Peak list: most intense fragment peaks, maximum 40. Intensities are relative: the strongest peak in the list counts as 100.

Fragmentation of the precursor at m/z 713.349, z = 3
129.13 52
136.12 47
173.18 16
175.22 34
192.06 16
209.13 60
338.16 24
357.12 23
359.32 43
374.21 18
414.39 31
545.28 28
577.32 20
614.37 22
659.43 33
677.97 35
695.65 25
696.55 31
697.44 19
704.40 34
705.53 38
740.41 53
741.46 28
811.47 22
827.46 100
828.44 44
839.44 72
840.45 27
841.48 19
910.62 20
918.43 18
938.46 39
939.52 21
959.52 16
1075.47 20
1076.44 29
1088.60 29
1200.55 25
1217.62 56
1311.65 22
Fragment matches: 175.22 y1 +R; 359.32 y3 +PS; 545.28 y5 +GE; 659.43 y6 +N; 827.46 y8 +PA; 1200.55 y12; 414.39 b4; 577.32 b5 +Y; 839.44 b7 +YV; 938.46 b8 +V; 1311.65 b12; 811.47 a7; 910.62 a8; 740.41 b6 or b14²⁺; 136.12 imm Y; 828.44 y8 iso1; 840.45 b7 iso1; 939.52 b8 iso1
Shortlist:
* VRASYYVVSGNDPANGEPSR (firm, 99%)
Formula: C91H140N28O32
Calculated monoisotopic mass: 2137.0188 Da
Intensity explained: 52%
Bonds covered: 9 of 19
Protein: Microtubule-associated protein 1A (Map1a, Q9QYR6)
Location: 2688-2707
Taxon: Mus musculus
Residues the ladder does not order: V1-S4, Y6-V7, S9-D12, P13-A14, G16-E17, P18-S19

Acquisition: The sample comes from Mus musculus. Sample conditions: strain: Swiss; material: brain synaptic membrane fraction; time: postnatal day 15; extract: immunoprecipitation, on-bead tryptic digest. The sample was digested using trypsin. Measured on Orbitrap Fusion Lumos (HCD). Fragment m/z values are accurate only to about 0.5.